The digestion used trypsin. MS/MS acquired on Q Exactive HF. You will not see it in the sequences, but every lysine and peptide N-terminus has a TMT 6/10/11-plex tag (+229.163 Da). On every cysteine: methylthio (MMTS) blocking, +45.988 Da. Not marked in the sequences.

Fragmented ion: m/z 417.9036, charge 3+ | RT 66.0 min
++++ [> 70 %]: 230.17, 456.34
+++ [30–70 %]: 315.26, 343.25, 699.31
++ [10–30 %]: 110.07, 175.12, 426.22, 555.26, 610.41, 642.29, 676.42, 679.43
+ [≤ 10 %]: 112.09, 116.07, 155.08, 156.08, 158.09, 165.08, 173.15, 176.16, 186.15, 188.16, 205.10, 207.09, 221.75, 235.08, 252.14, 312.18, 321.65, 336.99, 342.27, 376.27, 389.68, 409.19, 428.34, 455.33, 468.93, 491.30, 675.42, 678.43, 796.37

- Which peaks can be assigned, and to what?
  {"y1+ +R": 175.12, "y2+ +H": 312.18, "y3+ +N": 426.22, "y4+ +E": 555.26, "y5+ +S": 642.29, "y5++": 321.65, "y6+ +G": 699.31, "y7+ +P": 796.37, "b1+ +L": 343.25, "b2+ +L": 456.34, "b4+ +PG": 610.41, "y1-NH3+": 158.09, "y3-NH3+": 409.19, "y3-NH3++": 205.10, "y7-H2O++": 389.68, "b5-H2O+": 679.43, "a1+": 315.26, "a2+": 428.34, "internal-PG": 155.08, "imm. H": 110.07, "imm. R-NH3": 112.09, "cleaved tag": 230.17}

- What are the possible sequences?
  LLPGSENHR - high

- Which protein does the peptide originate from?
  Proline-, glutamic acid- and leucine-rich protein 1 (Pelp1, Q56B11, Rattus norvegicus), residues 735 to 743.